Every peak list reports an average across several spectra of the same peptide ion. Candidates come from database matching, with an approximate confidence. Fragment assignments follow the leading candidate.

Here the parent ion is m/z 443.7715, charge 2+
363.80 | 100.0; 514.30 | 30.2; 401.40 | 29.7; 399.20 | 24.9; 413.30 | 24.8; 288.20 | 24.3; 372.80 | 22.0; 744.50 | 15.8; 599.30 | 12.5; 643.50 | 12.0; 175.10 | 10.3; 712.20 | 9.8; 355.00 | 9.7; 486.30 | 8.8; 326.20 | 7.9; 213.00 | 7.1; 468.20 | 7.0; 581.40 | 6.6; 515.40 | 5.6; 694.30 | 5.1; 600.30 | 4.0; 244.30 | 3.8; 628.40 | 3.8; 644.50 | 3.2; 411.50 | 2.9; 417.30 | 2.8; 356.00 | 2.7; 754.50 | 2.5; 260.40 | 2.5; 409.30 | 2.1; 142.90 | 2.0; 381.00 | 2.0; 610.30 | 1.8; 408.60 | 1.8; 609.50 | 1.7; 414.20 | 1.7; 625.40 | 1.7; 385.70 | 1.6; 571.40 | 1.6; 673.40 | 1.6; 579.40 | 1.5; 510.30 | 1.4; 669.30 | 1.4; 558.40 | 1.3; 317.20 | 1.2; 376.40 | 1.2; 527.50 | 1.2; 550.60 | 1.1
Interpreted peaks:
175.10 y1 +R
288.20 y2 +L
401.40 y3 +L
514.30 y4 +L
643.50 y5 +E
744.50 y6 +T
372.80 y6++
142.90 b2 +AA
244.30 b3 +T
486.30 b5 +EL
599.30 b6 +L
712.20 b7 +L
363.80 y6-H2O++
399.20 y7-H2O++
355.00 b4-H2O
468.20 b5-H2O
581.40 b6-H2O
694.30 b7-H2O
356.00 b4-H2O 13C
515.40 y4 13C
600.30 b6 13C
644.50 y5 13C
Call: AATELLLR
Reliability: 99%
Molecular formula: C39H71N11O12
Monoisotopic mass: 885.5284 Da
Intensity explained: 81%
Bonds covered: 6 of 7
From protein: Probable U3 small nucleolar RNA-associated protein 11 (utp11, Q10106)
Position in protein: 196-203

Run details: Sampled organism(s): Schizosaccharomyces pombe. Peptide fragmentation: CID. Expect fragment mass errors of up to 0.5 m/z.